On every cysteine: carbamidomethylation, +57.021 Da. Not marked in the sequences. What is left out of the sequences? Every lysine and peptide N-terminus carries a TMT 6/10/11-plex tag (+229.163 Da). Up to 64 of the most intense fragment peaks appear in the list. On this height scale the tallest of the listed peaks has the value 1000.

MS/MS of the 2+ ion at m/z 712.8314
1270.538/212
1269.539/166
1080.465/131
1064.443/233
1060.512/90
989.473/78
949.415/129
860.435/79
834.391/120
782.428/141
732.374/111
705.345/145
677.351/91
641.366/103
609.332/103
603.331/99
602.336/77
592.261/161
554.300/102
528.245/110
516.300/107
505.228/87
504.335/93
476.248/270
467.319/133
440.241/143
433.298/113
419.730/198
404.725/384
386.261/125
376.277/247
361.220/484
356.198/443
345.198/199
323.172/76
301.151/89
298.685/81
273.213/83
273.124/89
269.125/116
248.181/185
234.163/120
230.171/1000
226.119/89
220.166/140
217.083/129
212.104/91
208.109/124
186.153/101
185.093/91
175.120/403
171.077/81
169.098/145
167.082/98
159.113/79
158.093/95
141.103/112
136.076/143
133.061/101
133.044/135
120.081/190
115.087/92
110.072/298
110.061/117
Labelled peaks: 230.171 [cleaved tag] | 361.220 [y3] | 175.120 [y1] | 476.248 [y4] | 1064.443 [b7] | 345.198 [b1] | 592.261 [b3] | 705.345 [b4] | 133.044 [C(cam) immonium] | 1080.465 [y9] | 949.415 [b6] | 834.391 [b5] | 158.093 [y1-NH3] | 677.351 [a4] | 505.228 [b2]
Interpretation: N[Deamidated]CSLEDDSVR (secure, 99%)
Molecular formula: C53[13C]4H94N15[15N]O24S; Theoretical neutral mass: 1423.6452 Da; Mass error: +2.1 ppm; Share of listed intensity explained: 36%; Bonds covered: 8 of 9; Protein match: Glucoside xylosyltransferase 1 (Gxylt1, Q3UHH8); Residues: 351-360; Stretches of unproven order: S8-V9

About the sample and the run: Taxon: Mus musculus. Recorded for this sample: strain: C57BL/6J; material: pancreatic islets.